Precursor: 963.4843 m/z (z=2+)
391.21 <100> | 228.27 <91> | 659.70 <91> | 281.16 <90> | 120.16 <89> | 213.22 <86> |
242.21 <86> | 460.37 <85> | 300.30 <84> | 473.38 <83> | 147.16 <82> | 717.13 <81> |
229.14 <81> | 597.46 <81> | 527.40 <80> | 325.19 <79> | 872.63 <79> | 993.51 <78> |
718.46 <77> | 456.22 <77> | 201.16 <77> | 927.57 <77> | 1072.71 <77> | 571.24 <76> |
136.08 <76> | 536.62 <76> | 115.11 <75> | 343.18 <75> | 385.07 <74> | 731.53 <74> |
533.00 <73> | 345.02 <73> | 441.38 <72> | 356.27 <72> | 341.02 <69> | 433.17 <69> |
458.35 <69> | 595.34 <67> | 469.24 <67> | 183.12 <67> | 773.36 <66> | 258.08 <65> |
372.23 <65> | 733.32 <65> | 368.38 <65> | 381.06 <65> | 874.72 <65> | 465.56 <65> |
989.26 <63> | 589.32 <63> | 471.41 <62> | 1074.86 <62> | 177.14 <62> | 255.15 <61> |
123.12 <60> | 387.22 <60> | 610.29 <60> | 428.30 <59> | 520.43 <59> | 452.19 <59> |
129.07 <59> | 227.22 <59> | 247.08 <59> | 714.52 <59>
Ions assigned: y1 +K at 147.16, y4 +SLI at 460.37, y5 +E at 589.32, y8 +YLQ at 993.51, b3 +SGI at 258.08, b4 +N at 372.23, y1-H2O at 129.07, y2-H2O at 242.21, immonium F at 120.16, immonium Y at 136.08
Match: SGINNFGENYLQESLIK, 90%
Mods: none | Calculated monoisotopic mass: 1924.9531 Da | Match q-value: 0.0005

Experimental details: This sample is of Buchnera aphidicola str. APS (Acyrthosiphon pisum) origin. Conditions of this sample: strain: APS (symbiont of Acyrthosiphon pisum); material: Buchnera cells isolated from pea aphids; host: Acyrthosiphon pisum line LSR1, 4th instar. The proteins had been digested by trypsin. Data were collected on Orbitrap Fusion. The fragment scans are low resolution (about ±0.5 m/z).